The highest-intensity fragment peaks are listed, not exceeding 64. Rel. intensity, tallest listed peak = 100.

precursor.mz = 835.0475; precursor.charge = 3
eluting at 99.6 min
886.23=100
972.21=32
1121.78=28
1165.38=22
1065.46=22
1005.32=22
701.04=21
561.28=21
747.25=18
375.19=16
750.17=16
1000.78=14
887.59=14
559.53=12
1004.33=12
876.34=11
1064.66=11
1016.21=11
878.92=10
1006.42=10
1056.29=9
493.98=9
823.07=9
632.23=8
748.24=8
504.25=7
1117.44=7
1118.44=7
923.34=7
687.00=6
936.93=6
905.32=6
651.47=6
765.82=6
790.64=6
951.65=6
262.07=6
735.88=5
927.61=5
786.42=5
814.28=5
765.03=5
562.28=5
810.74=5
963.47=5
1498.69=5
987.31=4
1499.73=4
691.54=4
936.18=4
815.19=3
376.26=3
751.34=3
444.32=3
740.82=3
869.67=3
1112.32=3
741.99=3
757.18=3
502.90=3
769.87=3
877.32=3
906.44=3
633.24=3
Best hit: [TMT6plex]-VDDSTGTVIS[Phospho]DVEEDAGELSR
Posterior probability: 0.90
Next best: none
Modified residues: a TMT 6/10/11-plex tag on the N-terminus and phosphorylation on S10; Molecular formula: C96[13C]4H165N25[15N]O46P; Error: -0.3 ppm; Intensity explained: 57%; Bond coverage: 12 of 20; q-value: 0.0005; Protein's organism: Homo sapiens; Observed mass: 2502.121 Da; Order taken from the database: V1-D2, D3-T7, S10-V12, E14-D15
Peak annotations:
262.07 y(2)
375.19 y(3)
376.26 y(3) 13C
444.32 b(2)
504.25 y(4)
561.28 y(5)
562.28 y(5) 13C
632.23 y(6)
633.24 y(6) 13C
651.47 b(11)-H3PO4++
701.04 b(12)-H3PO4++
740.82 b(12)-H2O++
747.25 y(7) or b(5)
750.17 y(13)++ or b(12)++
814.28 b(13)++
876.34 y(8)
878.92 y(16)++ or b(14)++
887.59 b(15)-H3PO4++
905.32 b(7)
906.44 b(7) 13C
972.21 b(16)++
987.31 y(9)-H2O
1000.78 b(17)++
1004.33 b(8)
1005.32 y(9)
1006.42 y(9) 13C
1016.21 b(18)-H3PO4++
1064.66 b(18)++
1117.44 b(9)
1121.78 b(19)++
1165.38 b(20)++
1498.69 b(12)
1499.73 b(12) 13C

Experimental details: This sample is of Homo sapiens origin. Nuclear/cytosolic fractionation; LysC/trypsin digestion, TMT labelling and pooling, Fe-NTA phosphopeptide enrichment, high-pH reversed-phase fractionation (6 fractions); nanoLC on Accucore150 C18, Orbitrap Fusion Lumos, SPS-MS3 TMT. The sample: strain: HEK293T; material: cells; extract: phosphopeptide enrichment (Fe-NTA); fraction: 2. Protein digestion was performed with trypsin. The fragmentation method was CID, and the measurements were made on Orbitrap Fusion Lumos. MS2 resolution: low (0.5 m/z tolerance).